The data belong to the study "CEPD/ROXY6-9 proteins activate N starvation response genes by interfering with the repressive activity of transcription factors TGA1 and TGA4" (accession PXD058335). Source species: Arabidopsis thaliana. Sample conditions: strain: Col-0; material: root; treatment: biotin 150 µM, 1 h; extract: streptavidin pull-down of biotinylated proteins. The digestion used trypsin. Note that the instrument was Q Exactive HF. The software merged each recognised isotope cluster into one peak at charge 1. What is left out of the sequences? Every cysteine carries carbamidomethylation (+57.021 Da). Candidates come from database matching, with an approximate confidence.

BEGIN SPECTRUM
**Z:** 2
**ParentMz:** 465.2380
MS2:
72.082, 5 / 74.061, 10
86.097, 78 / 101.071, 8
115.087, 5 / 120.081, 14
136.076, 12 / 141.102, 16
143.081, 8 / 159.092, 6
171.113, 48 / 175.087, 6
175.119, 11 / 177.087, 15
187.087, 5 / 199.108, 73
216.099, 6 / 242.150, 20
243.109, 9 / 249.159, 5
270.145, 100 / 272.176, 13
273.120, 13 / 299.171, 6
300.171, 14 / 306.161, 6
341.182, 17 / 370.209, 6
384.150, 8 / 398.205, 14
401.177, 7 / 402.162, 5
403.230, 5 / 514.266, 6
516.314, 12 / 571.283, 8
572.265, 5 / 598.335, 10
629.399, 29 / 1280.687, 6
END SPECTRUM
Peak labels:
74.061	imm T
86.097	imm L/I
101.071	imm Q
115.087	int AA-CO
143.081	int AA
171.113	a2
177.087	y2
199.108	b2
216.099	int NT
242.150	a3
243.109	int QN
270.145	b3
273.120	y3-H2O
299.171	int GLQ
341.182	b4
370.209	a5
398.205	b5
401.177	y4-H2O
402.162	y4-NH3
514.266	y5-H2O
571.283	y6-H2O
572.265	y6-NH3
Proposed peptides:
  (fo)-GIAAGLQNTG | strong
Modifications: formylation on the N-terminus
Molecular formula: C38H64N12O15
Theoretical neutral mass: 928.4614 Da
Cleavages seen: 5 of 9
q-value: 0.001
Measured neutral mass: 928.461 Da